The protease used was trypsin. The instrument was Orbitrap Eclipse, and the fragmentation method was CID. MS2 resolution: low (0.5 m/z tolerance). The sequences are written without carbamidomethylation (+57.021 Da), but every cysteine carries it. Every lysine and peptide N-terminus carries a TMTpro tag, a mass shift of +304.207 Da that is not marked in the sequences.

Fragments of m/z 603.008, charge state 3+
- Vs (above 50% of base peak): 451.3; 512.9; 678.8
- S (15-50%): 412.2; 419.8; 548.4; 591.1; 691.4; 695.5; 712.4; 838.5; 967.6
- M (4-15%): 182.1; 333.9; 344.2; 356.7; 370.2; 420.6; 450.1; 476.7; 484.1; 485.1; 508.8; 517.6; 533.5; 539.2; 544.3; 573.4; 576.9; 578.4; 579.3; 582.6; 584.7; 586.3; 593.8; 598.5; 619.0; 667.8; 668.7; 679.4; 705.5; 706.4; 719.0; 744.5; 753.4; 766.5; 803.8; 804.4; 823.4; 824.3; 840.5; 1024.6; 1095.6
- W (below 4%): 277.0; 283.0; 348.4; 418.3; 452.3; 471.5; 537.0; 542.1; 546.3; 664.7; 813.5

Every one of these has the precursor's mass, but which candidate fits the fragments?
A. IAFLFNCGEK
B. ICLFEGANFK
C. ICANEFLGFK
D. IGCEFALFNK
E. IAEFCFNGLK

Option B.

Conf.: very high
Marked peaks: 678.8 b9++ | 451.3 y1 | 512.9 b6++ | 548.4 b7++ | 691.4 b3 | 967.6 b5 | 838.5 b4 | 695.5 y9++ | 712.4 y3 | 419.8 b4++ | 484.1 b5++ | 598.5 y2 | 1095.6 b7 | 356.7 y3++ | 766.5 y4-NH3 | 1024.6 b6 | 840.5 y5 | 578.4 b2 | 418.3 b1 | 452.3 y1 M+1